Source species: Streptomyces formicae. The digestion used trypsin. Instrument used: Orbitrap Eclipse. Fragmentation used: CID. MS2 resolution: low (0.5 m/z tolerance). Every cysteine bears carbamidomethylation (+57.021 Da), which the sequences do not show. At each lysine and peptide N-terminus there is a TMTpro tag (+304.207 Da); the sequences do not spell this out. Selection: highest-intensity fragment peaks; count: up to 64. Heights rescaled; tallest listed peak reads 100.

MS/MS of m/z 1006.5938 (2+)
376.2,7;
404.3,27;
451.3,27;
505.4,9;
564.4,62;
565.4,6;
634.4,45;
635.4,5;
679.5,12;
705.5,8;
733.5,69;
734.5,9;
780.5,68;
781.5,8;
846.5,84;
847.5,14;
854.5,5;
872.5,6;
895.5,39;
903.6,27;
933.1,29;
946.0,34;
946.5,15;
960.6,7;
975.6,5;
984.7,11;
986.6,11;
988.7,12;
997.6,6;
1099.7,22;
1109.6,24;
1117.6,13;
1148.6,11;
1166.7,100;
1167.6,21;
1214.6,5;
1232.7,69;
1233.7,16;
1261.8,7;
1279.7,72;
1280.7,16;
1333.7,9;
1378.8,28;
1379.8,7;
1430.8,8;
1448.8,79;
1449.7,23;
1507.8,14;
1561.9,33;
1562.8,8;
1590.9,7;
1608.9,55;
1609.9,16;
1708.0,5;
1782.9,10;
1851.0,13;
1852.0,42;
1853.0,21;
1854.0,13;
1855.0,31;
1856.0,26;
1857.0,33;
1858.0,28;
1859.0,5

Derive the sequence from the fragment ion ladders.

The precursor ion at m/z 1006.5938 carries charge 2+, so its neutral mass is 2011.173 Da.

y series from the C-terminal end, starting value H2O + H+ (19.018):
y1 451.3: +432.3 = K(+304.21)
y2 564.4: +113.1 = L/I
y3 679.5: +115.1 = D
y4 780.5: +101.0 = T
y5 895.5: +115.0 = D
y7 1109.6: +214.1 = a gap that could be D + V, or L/I + T
y8 1166.7: +57.1 = G
y9 1279.7: +113.0 = L/I
y10 1378.8: +99.1 = V
y11 1507.8: +129.0 = E
y12 1608.9: +101.1 = T
How far from the last y ion to MH+? 403.3 = V with the terminal +304.21

b fragments, read from the N-terminus, starting with one proton (1.007):
b1 404.3: +403.3 = V with the terminal +304.21
b2 505.4: +101.1 = T
b3 634.4: +129.0 = E
b4 733.5: +99.1 = V
b5 846.5: +113.0 = L/I
b6 903.6: +57.1 = G
b8 1117.6: +214.0 = a gap that could be D + V, or L/I + T
b9 1232.7: +115.1 = D
b10 1333.7: +101.0 = T
b11 1448.8: +115.1 = D
b12 1561.9: +113.1 = L/I
The whole peptide (MH+ - H2O) lies 432.3 above the last b ion, matching K(+304.21)

Combined: VTEVLG(214.0 Da)DTDLK. These steps give only the mass of each gap. Mass does not tell L from I, so L stands for either.

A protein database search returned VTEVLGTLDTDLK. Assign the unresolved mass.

TL weighs 214.132, for the gap of 214.0.
Peptide mass: 2011.170 Da (calculated).

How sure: 99%
Peak assignments:
- 376.2: a1+
- 404.3: b1+
- 451.3: y1+
- 505.4: b2+
- 564.4: y2+
- 565.4: y2+ 13C
- 634.4: b3+
- 635.4: b3+ 13C
- 679.5: y3+
- 705.5: a4+
- 733.5: b4+
- 734.5: b4+ 13C
- 780.5: y4+
- 781.5: y4+ 13C
- 846.5: b5+
- 847.5: b5+ 13C
- 895.5: y5+
- 903.6: b6+
- 986.6: b7-H2O+
- 997.6: precursor-H2O++
- 1099.7: b8-H2O+
- 1109.6: y7+
- 1117.6: b8+
- 1148.6: y8-H2O+
- 1166.7: y8+
- 1167.6: y8+ 13C
- 1214.6: b9-H2O+
- 1232.7: b9+
- 1233.7: b9+ 13C
- 1261.8: y9-H2O+
- 1279.7: y9+
- 1280.7: y9+ 13C
- 1333.7: b10+
- 1378.8: y10+
- 1379.8: y10+ 13C
- 1430.8: b11-H2O+
- 1448.8: b11+
- 1449.7: b11+ 13C
- 1507.8: y11+
- 1561.9: b12+
- 1562.8: b12+ 13C
- 1590.9: y12-H2O+
- 1608.9: y12+
- 1609.9: y12+ 13C